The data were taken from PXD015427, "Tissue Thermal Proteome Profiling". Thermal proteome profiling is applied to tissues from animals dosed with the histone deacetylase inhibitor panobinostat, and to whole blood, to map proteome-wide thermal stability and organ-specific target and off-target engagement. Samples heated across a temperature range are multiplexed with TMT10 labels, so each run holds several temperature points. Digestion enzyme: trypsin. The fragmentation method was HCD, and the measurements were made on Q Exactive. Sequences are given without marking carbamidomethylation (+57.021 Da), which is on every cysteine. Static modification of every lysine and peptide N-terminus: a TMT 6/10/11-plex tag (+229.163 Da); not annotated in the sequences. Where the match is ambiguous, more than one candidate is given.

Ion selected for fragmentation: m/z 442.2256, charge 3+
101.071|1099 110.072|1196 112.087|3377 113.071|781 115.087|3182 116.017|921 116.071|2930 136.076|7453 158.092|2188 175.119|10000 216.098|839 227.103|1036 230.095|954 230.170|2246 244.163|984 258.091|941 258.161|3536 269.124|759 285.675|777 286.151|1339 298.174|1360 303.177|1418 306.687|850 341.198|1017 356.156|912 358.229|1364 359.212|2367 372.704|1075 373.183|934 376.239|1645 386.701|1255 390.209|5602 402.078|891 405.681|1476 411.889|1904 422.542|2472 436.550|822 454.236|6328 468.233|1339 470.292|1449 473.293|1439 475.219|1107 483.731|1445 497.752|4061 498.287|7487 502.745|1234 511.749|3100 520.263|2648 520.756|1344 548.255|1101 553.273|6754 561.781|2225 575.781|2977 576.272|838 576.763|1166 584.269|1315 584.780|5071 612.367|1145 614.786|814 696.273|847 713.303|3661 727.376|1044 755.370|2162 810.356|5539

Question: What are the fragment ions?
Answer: Imm-Q (101.071) | Imm-R-NH3 (112.087) | Imm-Y (136.076) | y1-NH3 (158.092) | y1 (175.119) | int SQ (216.098) | int PC-CO (230.095) | tag ion (230.170) | int PC (258.091) | b2++ (258.161) | y2-NH3 (286.151) | b3-NH3++ (298.174) | y2 (303.177) | b3++ (306.687) | b1 (359.212) | y3-NH3 (373.183) | b4++ (386.701) | y3 (390.209) | y6++ (405.681) | parent-NH3+++ (436.550) | b5++ (468.233) | y7-NH3++ (475.219) | y7++ (483.731) | b2-NH3 (498.287) | b6-H2O++ (502.745) | b6++ (511.749) | y4 (553.273) | b7++ (575.781) | b3 (612.367) | y5-NH3 (696.273) | y5 (713.303) | b4-NH3 (755.370) | y6 (810.356)

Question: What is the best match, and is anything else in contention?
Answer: ERPCYSQR [99%]

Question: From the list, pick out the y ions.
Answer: y1, y2, y3, y4, y5, y6 and y7.

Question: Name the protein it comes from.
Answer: Papilin, proteoglycan-like sulfated glycoprotein (Papln, D3ZD40), residues 105 to 112.